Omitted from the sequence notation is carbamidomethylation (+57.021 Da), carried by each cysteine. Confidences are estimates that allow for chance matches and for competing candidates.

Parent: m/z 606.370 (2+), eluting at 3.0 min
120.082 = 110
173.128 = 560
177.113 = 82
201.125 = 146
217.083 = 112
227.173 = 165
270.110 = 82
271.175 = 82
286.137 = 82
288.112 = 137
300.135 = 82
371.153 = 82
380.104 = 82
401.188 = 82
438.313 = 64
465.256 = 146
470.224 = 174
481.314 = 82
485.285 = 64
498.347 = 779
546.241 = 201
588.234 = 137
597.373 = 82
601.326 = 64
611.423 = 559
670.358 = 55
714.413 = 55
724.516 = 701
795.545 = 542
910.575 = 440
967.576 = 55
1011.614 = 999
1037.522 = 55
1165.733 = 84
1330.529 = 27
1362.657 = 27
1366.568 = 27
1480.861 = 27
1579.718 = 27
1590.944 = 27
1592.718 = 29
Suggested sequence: TVTDALLPLLR
Probability: 0.99
Elemental formula: C55H98N14O16
Calculated mass: 1210.7285 Da
Share of listed intensity explained: 72%
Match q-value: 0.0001
Order not fixed by the main ion series: T1-V2, P8-R11
Peak annotations:
a2: 173.128
b2: 201.125
int(TD): 217.083
y2-17: 271.175
b5-18: 470.224
y4-17: 481.314
y4: 498.347
prec-18(2+): 597.373
b6: 601.326
y5: 611.423
b7: 714.413
y6: 724.516
y7: 795.545
y8: 910.575
y9: 1011.614

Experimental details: The study asks how after-ripening, which reduces grain dormancy, changes phosphosignaling in barley embryos during water imbibition. Freshly harvested and after-ripened half-grains were imbibed for 0, 1, 3 and 10 h, and the phosphoproteomes of the dissected embryos were compared. Recorded for this sample: organism: Hordeum vulgare; strain: Golden Promise; material: embryo; extract: phosphopeptide enrichment (HAMMOC, titania). For digestion, trypsin was used. Acquired on TripleTOF 5600.